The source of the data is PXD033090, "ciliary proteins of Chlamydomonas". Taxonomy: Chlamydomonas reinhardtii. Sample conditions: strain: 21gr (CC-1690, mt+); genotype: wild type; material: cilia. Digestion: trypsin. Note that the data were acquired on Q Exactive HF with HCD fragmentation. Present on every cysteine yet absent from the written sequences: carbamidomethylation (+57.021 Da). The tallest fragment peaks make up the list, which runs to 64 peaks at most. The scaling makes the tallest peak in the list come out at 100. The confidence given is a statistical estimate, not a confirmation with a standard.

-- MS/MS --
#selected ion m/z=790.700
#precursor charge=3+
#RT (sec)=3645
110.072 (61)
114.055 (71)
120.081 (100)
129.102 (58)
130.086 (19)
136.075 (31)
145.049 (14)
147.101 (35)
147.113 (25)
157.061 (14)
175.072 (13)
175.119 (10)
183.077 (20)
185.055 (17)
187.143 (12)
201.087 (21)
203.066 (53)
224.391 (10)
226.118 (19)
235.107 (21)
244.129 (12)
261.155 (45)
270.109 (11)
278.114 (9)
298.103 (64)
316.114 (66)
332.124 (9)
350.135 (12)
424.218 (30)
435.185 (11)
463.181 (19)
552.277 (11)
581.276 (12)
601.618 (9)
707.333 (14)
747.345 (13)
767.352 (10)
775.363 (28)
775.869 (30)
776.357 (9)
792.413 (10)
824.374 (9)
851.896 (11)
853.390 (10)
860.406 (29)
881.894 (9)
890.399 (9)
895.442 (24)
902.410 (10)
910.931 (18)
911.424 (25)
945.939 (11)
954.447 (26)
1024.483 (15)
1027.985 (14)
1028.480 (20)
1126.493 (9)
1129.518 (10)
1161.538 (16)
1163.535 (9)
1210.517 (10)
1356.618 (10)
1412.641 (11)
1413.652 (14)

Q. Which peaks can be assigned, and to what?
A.
* 147.11 = y1 +K
* 261.16 = y2 +N
* 424.22 = y3 +Y
* 552.28 = y4 +Q
* 895.44 = y7 +TLE
* 1024.48 = y8 +E
* 1161.54 = y9 +H
* 581.28 = y9^2+
* 1412.64 = y12 +GGH
* 775.36 = y13^2+ +H
* 860.41 = y15^2+ +GL
* 910.93 = y16^2+ +T
* 954.45 = y17^2+ +S
* 1027.99 = y18^2+ +F
* 114.06 = b1 +[Acetyl]-A
* 201.09 = b2 +S
* 316.11 = b3 +D
* 463.18 = b4 +F
* 129.10 = y1-H2O
* 130.09 = y1-NH3
* 244.13 = y2-NH3
* 851.90 = y15-NH3^2+
* 902.41 = y16-NH3^2+
* 945.94 = y17-NH3^2+
* 183.08 = b2-H2O
* 298.10 = b3-H2O
* 435.19 = a4
* 175.07 = internal-SD-CO
* 185.06 = internal-SD-H2O
* 203.07 = internal-SD
* 235.11 = internal-FS
* 278.11 = internal-YN
* 332.12 = internal-SDF-H2O
* 350.14 = internal-SDF
* 110.07 = immonium H
* 120.08 = immonium F
* 136.08 = immonium Y
* 775.87 = y13^2+ isotope
* 1028.48 = y18^2+ isotope
* 1413.65 = y12 isotope

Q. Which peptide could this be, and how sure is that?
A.
#1 [Acetyl]-ASDFSTGLHGGHHETLEQYNK - 99%

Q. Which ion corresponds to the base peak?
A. The peak at m/z 120.081 is the ion immonium F, which here means the immonium ion of phenylalanine.

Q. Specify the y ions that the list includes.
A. y1, y2, y3, y4, y7, y8, y9, y12, y13, y15, y16, y17 and y18.

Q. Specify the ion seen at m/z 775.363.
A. The m/z 775.363 peak is y13^2+, meaning the last 13 residues (HGGHHETLEQYNK), charge 2+.

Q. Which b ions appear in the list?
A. b1, b2, b3 and b4.